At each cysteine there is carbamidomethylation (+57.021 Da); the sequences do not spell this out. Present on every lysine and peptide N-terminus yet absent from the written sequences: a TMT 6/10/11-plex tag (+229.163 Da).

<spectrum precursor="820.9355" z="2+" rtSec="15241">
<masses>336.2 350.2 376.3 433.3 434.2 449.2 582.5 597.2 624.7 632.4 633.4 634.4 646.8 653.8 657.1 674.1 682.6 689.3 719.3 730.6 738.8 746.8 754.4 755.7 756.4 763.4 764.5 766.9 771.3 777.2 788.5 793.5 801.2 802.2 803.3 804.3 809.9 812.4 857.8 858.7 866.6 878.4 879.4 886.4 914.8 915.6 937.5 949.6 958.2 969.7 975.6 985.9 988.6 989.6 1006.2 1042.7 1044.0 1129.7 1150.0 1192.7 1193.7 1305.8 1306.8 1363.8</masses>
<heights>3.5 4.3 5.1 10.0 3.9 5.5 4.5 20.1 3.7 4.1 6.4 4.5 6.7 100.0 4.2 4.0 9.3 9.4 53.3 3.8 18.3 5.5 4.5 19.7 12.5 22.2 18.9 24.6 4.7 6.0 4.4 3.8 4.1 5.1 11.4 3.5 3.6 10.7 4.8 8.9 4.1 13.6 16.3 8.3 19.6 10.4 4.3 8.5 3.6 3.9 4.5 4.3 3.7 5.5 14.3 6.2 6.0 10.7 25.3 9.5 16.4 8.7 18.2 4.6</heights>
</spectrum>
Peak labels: none made
Candidate peptides: unassigned
Neutral mass: 1639.856 Da

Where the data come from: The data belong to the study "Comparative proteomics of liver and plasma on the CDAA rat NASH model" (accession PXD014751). Organism(s): Rattus norvegicus. Recorded for this sample: strain: Han Wistar (RjHan:WI); time: 12 weeks on diet; diet: CDAA and CSAA animals mixed in one TMT plex. Peptides were produced with trypsin as the protease. Instrument = Orbitrap Fusion Lumos; fragmentation = CID. MS2 resolution: low (0.5 m/z tolerance).